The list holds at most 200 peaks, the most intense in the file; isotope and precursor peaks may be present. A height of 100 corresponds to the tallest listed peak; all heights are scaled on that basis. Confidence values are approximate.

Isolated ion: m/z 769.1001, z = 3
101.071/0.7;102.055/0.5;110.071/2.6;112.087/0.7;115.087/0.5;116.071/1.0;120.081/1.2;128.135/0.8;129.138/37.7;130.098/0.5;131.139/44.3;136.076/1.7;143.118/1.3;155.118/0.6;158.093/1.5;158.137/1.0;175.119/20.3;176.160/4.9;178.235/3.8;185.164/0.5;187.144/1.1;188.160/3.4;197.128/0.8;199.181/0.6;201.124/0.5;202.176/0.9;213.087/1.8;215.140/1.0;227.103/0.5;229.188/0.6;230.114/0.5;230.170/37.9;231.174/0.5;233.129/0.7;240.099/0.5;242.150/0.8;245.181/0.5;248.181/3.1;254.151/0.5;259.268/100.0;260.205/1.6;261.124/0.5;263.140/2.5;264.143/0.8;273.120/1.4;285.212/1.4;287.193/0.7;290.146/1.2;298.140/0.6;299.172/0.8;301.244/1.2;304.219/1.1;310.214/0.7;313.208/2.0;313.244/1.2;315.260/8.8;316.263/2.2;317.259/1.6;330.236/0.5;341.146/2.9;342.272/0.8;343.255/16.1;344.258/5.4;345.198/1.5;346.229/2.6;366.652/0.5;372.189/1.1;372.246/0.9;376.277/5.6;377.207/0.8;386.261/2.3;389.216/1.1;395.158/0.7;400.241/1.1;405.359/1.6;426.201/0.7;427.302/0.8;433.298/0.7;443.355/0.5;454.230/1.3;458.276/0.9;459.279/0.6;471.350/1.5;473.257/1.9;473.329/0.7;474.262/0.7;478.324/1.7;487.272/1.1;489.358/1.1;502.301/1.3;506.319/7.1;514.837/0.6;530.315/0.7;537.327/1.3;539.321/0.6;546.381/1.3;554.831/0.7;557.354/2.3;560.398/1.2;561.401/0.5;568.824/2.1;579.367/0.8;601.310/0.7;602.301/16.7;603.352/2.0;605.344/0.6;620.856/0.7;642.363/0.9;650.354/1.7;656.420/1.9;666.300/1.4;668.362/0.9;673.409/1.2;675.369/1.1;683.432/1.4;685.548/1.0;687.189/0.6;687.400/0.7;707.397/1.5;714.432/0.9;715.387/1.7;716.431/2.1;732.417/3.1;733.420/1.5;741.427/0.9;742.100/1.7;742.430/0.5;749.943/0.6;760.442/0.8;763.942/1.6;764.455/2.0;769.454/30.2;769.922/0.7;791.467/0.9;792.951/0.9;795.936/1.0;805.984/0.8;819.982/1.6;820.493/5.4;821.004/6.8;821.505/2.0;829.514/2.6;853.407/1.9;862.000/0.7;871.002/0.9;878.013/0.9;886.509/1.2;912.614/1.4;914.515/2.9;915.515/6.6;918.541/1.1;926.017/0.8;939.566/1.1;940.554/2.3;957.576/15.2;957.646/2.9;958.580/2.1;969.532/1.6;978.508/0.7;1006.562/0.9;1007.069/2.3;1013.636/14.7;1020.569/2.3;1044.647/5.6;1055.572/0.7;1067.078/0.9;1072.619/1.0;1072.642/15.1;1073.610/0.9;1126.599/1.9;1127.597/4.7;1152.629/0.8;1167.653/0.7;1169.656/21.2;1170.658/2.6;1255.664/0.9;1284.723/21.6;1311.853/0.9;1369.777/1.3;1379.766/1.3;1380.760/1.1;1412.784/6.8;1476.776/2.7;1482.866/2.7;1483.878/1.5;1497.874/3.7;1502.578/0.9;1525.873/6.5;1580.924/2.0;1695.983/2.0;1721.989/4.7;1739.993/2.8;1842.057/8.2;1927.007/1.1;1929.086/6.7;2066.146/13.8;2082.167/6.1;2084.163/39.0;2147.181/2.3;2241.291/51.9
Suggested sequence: (tmt)-M(ox)SSDLK(tmt)PDQLLTIVDR (very high)
Molecular formula: C94[13C]8H175N23[15N]2O32S
Cleavages seen: 13 of 15
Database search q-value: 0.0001
Source protein: Putative quinone oxidoreductase YhfP (yhfP, O07615)
Residues: 288-303
Taxon: Bacillus subtilis
Observed mass: 2304.278 Da
Order not fixed by the main ion series: L5-K6, P7-D8
Peak annotations:
- y1, 175.119
- y2, 290.146
- y3, 389.216
- y4, 502.301
- y5, 603.352
- y6, 716.431
- y7, 829.514
- y8, 957.576
- y10, 1169.656
- y13^2+, 878.013
- y14, 1842.057
- y15, 1929.086
- b1, 377.207
- b4, 666.300
- b6^2+, 568.824
- b9, 1476.776
- y1-17, 158.093
- y2-17, 273.120
- y3-17, 372.189
- y8-18, 939.566
- y8-17, 940.554
- y9-17, 1055.572
- y10-17, 1152.629
- b2-64, 400.241
- b3-64, 487.272
- b4-64, 602.301
- b5-64, 715.387
- b6-64, 1072.642
- b8-64, 1284.723
- b9-64, 1412.784
- b10-64, 1525.873
- b12-64, 1739.993
- imm(Q), 101.071
- imm(R-17), 112.087
- intact tag, 230.170
- reporter, 128.135
- reporter, 129.138
- reporter, 131.139
- intact tag iso1, 231.174
- y8 iso1, 958.580
- y10 iso1, 1170.658

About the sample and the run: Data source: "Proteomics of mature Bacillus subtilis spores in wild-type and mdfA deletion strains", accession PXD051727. The biological source of the sample is Bacillus subtilis PY79. Conditions of this sample: strain: PY79; material: mature spores; extract: high pH reversed-phase peptide fraction; fraction: 4. The peptides come from proteins digested with trypsin. MS/MS acquired on Orbitrap Fusion.